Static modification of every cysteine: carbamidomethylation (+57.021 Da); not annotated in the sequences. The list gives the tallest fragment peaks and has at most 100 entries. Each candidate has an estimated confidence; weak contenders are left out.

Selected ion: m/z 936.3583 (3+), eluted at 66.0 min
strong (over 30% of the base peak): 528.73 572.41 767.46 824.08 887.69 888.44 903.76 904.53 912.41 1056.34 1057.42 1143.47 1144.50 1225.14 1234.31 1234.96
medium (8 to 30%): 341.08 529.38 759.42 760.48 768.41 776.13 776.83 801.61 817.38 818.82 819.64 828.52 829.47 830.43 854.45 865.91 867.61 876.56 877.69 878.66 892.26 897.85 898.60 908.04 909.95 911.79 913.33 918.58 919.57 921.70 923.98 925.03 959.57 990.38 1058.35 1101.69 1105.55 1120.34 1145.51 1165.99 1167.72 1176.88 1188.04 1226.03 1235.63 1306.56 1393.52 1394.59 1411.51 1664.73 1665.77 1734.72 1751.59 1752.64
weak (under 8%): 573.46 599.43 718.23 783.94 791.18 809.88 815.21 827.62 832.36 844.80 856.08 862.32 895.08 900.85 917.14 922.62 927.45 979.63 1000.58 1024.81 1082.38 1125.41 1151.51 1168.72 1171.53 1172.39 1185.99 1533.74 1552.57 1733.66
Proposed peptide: GGPEPPAS[Phospho]SEMDDNSLSPEACYECK
Posterior probability: 45%
Other candidates: GGPEPPASS[Phospho]EMDDNSLSPEACYECK 40%
The fragments leave the site open.
Protein: Fibrillin-1 (Fbn1, Q61554); Protein positions: 2697-2721
Fragment annotation, assuming the first: y(8) = 1056.34, y(9) = 1143.47, y(21)(2+) = 1234.31, p-H3PO4(3+) = 903.76, y(9) M+1 = 1144.50, y(8) M+1 = 1057.42, b(16)-H2O(2+) = 824.08, y(9)(2+) = 572.41, y(8)(2+) = 528.73, b(15)-H2O(2+) = 767.46, y(21)-H2O(2+) = 1225.14, b(17)(2+) = 876.56, b(15)(2+) = 776.13, y(6) = 830.43, b(16) = 1664.73, b(18)(2+) = 925.03, b(4) = 341.08, b(11) = 1120.34, b(17) M+1 = 1752.64, y(5) = 759.42, b(16) M+1 = 1665.77, y(15)(2+) = 909.95, b(17) = 1751.59, y(7) = 959.57, y(18)(2+) = 1101.69, y(14)(2+) = 844.80, b(17)-H3PO4(2+) = 827.62, y(9)-H2O = 1125.41, y(4) = 599.43, b(20)(2+) = 1024.81, a(9) = 832.36, y(15)-H2O(2+) = 900.85, b(17)-H2O = 1733.66, b(16)-H3PO4(2+) = 783.94

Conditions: Sample origin: Mus musculus. The sample: material: heart; extract: phosphopeptide enrichment (Fe-IMAC); method: LTQ Orbitrap Velos, CID ion trap MS/MS. The digest was prepared with trypsin. Fragmentation type: CID. MS2 resolution: low (0.5 m/z tolerance).